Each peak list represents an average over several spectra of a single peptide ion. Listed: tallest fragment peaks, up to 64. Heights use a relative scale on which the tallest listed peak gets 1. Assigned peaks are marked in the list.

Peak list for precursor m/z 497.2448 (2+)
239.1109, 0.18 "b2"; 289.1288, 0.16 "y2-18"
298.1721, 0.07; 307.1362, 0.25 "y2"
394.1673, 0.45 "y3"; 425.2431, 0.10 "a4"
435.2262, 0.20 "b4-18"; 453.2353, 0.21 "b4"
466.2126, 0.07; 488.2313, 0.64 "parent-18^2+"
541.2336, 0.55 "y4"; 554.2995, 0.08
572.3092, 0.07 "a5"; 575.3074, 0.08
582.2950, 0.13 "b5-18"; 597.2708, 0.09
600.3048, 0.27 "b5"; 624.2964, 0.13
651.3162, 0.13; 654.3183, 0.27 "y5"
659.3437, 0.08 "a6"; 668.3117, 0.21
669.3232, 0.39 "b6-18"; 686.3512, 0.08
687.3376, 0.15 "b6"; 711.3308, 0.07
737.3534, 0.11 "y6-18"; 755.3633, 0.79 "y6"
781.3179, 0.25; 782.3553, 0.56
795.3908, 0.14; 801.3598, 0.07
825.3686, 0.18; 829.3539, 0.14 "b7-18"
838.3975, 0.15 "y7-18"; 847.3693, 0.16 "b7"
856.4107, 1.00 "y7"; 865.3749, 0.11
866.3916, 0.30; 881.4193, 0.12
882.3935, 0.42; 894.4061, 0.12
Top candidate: HTTLFSC(cam)K (0.99)
Modified residues: carbamidomethylation on C7; Backbone bonds with an ion: 7 of 7

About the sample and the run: The sample under study is from Zea mays. The technique used to fragment the peptides was CID.